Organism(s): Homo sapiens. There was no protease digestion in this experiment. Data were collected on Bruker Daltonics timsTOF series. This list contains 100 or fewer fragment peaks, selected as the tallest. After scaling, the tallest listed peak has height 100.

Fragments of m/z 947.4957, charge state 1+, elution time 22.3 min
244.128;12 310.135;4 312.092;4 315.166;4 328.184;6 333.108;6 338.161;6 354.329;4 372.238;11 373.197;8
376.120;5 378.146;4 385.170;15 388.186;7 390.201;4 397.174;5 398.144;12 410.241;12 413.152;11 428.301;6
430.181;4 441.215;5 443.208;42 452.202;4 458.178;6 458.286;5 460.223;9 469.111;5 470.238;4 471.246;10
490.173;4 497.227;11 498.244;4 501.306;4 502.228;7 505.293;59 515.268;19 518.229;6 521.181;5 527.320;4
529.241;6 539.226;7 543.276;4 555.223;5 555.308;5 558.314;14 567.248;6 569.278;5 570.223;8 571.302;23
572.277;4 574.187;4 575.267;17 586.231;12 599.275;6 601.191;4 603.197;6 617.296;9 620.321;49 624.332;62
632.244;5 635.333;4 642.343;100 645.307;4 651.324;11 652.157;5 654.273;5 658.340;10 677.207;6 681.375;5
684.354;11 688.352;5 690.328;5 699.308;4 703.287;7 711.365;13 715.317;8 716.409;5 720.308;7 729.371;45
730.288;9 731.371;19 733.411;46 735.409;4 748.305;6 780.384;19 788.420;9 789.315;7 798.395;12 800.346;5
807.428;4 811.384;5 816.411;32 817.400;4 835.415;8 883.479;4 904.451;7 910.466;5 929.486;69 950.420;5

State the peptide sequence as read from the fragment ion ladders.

With m/z 947.4957 and charge 1+, the precursor has a neutral mass of 946.488 Da.

Start at 19.018 (water plus a proton) and follow the y series from the C-terminus:
y? 505.293: +486.275 = a gap (residues unknown)
y? 620.321: +115.028 = D
y? 733.411: +113.090 = L/I
Subtracting the last y ion from MH+: 214.08 = a gap (could be D + V, in either order)

b series, N-terminal residue first, counted from a proton (1.007):
b? 328.184: +327.177 = a gap (residues unknown)
b? 443.208: +115.024 = D
b? 571.302: +128.094 = K
b? 642.343: +71.041 = A
b? 729.371: +87.028 = S
b? 816.411: +87.040 = S
Last b ion to whole peptide (MH+, less water): 113.07 = L/I

From these steps alone: [214.08 Da]LDKASSL. L is written for L/I.

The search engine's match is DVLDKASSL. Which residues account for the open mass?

Gap 214.08 -> DV (214.095)
Peptide mass: 946.497 Da (calculated).

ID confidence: 0.99
Matched peaks: b6 (642.343), parent-H2O (929.486), b6-H2O (624.332), y5 (505.293), y6 (620.321), y7 (733.411), b7 (729.371), b4 (443.208), b8 (816.411), b5 (571.302), b7-H2O (711.365), internal DK (244.128), b8-H2O (798.395), b3 (328.184), internal DKA (315.166)